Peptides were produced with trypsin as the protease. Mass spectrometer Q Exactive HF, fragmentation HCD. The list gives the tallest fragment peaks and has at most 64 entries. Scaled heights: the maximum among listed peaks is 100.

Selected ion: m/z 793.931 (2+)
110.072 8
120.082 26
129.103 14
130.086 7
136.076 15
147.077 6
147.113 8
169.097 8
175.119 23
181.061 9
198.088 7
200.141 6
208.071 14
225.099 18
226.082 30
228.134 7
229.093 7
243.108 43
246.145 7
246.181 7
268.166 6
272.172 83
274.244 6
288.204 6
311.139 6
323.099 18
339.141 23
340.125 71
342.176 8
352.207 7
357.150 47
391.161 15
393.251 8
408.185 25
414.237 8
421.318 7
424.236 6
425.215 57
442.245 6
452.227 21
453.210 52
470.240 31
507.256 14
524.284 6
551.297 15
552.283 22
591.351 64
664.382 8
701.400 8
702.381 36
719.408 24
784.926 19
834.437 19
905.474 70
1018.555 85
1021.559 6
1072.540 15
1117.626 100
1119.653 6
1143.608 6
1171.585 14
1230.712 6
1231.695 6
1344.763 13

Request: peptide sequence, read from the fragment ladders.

The precursor is at m/z 793.931, its charge is 2+, and its neutral mass is 1585.847 Da.

y-ion ladder, read starting at the C-terminus, from H2O plus a proton (19.018):
y1 147.113: +128.095 = K
y2 246.181: +99.068 = V
y3 393.251: +147.070 = F
y5 591.351: +198.100 = a gap that could be P + T
y6 719.408: +128.057 = Q
y7 834.437: +115.029 = D
y8 905.474: +71.037 = A
y9 1018.555: +113.081 = L/I
y10 1117.626: +99.071 = V
y11 1230.712: +113.086 = L/I
y12 1344.763: +114.051 = N
Going from the last y ion to the whole peptide (MH+): 242.09 = a gap that could be N + Q

Stepping through the b ions from the N-terminus, beginning from a proton (1.007):
b2 243.108: +242.101 = a gap that could be N + Q
b3 357.150: +114.042 = N
b4 470.240: +113.090 = L/I

These singly charged ions give only part of the sequence: <242.101>NLVLADQ<198.100>FVK. L stands for leucine or isoleucine, which have the same mass.

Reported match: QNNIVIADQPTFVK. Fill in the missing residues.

QN accounts for the 242.101 gap (calc. 242.102).
PT accounts for the 198.100 gap (calc. 198.100).
The peptide's calculated mass is 1585.846 Da.

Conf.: very high
Peak assignments: 1117.626 y10, 1018.555 y9, 340.125 b3-NH3, 905.474 y8, 591.351 y5, 453.210 b4-NH3, 357.150 b3, 243.108 b2, 702.381 y6-NH3, 470.240 b4, 226.082 b2-NH3, 120.082 immonium F, 719.408 y6, 339.141 b3-H2O, 552.283 b5-NH3, 452.227 b4-H2O, 784.926 precursor-H2O^2, 834.437 y7, 225.099 b2-H2O, 551.297 b5-H2O, 129.103 y1-H2O, 1344.763 y12, 342.176 internal NNI, 393.251 y3, 147.113 y1, 701.400 y6-H2O, 664.382 b6-H2O, 228.134 internal NI, 229.093 internal NN, 130.086 y1-NH3, 246.181 y2, 200.141 internal NI-CO, 1230.712 y11, 442.245 a4